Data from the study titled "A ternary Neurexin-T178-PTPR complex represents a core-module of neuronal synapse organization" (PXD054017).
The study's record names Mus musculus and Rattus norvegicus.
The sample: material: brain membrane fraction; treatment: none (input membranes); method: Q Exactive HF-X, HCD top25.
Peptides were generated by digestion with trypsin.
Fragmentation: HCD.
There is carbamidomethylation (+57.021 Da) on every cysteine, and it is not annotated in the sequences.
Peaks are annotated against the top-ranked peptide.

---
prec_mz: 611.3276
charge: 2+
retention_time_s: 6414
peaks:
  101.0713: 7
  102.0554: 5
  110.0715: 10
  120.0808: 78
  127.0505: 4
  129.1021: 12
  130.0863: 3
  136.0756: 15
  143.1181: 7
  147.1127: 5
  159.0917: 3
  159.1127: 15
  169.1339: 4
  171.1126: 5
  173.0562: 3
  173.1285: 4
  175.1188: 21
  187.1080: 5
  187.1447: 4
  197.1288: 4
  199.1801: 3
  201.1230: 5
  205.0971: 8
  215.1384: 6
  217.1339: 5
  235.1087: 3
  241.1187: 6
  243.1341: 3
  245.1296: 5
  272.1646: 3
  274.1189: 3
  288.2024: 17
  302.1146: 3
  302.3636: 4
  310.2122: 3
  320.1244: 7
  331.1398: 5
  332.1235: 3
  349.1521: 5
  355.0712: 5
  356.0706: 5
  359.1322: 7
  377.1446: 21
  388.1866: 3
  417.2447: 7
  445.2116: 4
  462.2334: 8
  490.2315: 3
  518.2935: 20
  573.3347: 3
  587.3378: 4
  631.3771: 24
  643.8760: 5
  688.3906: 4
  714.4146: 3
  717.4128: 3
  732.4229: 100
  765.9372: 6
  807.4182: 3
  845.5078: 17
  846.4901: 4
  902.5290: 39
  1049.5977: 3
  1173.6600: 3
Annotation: 102.0554 is imm(E), 120.0808 is imm(F), 143.1181 is int(GI-CO), 171.1126 is int(GI), 173.0562 is b(2)+, 175.1188 is y(1)+, 187.1447 is int(IT-CO), 197.1288 is int(IT-H2O), 205.0971 is int(FG), 215.1384 is int(IT), 243.1341 is int(EL), 272.1646 is int(GIT), 288.2024 is y(2)+, 302.1146 is b(3)-H2O+, 320.1244 is b(3)+, 349.1521 is a(4)+, 359.1322 is b(4)-H2O+, 377.1446 is b(4)+, 417.2447 is y(3)+, 462.2334 is a(5)+, 490.2315 is b(5)+, 518.2935 is y(4)+, 631.3771 is y(5)+, 714.4146 is y(6)-H2O+, 732.4229 is y(6)+, 845.5078 is y(7)+, 902.5290 is y(8)+, 1049.5977 is y(9)+
Leading candidate: GDFGITLTELR (confident, 99%)
Mods: none; Mass error: +0.4 ppm; Share of listed intensity explained: 70%; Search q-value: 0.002; Species: Mus musculus; Measured neutral mass: 1220.641 Da; Peptide ends: one end was not made by the enzyme; Residues whose order the peaks leave open: G1-D2